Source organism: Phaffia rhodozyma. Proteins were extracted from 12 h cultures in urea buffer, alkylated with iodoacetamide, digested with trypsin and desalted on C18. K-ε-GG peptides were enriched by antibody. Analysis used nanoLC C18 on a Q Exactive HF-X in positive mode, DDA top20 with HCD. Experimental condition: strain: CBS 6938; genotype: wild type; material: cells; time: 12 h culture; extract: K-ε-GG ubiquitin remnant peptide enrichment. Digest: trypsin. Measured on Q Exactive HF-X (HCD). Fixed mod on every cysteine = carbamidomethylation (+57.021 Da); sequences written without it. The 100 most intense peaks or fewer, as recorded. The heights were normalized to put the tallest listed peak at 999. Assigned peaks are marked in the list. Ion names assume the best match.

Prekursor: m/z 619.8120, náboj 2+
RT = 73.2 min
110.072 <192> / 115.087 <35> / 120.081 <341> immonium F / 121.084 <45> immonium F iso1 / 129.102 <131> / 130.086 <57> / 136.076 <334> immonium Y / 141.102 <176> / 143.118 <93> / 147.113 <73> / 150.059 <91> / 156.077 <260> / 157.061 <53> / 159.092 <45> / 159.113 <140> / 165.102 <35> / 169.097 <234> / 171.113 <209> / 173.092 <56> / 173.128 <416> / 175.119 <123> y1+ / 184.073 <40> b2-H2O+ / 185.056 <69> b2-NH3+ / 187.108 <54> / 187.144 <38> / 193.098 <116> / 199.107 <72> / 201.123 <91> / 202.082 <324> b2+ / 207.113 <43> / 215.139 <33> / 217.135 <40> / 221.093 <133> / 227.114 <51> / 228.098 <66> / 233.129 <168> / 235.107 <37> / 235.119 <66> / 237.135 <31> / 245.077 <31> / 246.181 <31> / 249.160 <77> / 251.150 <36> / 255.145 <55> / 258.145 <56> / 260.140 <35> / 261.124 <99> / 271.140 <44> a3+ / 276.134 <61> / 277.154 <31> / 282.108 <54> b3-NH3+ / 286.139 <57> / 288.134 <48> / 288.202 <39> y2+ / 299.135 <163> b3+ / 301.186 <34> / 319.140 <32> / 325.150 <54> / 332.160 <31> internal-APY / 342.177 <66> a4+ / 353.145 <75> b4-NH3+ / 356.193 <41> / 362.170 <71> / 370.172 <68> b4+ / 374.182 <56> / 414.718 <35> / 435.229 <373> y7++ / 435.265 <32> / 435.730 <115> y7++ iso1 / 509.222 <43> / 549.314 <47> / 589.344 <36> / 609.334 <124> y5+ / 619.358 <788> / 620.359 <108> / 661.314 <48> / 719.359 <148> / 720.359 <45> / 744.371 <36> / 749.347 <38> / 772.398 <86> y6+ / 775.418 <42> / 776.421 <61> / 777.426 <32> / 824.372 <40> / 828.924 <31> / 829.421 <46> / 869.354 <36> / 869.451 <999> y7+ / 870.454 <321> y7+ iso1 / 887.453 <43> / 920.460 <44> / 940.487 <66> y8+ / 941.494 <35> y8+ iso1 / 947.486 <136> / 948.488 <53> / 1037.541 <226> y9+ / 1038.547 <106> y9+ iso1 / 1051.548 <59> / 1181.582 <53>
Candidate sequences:
#1 SNPAPYSSFLR (confidence 0.99)
Mods: none; Monoisotopic mass: 1237.6091 Da; Precursor mass error: +0.3 ppm; Intensity explained: 40%; Cleavages seen: 7 of 10; From protein: aminodeoxychorismate synthase (A0A0F7SSB3); Protein positions: 620-630; Observed mass: 1237.609 Da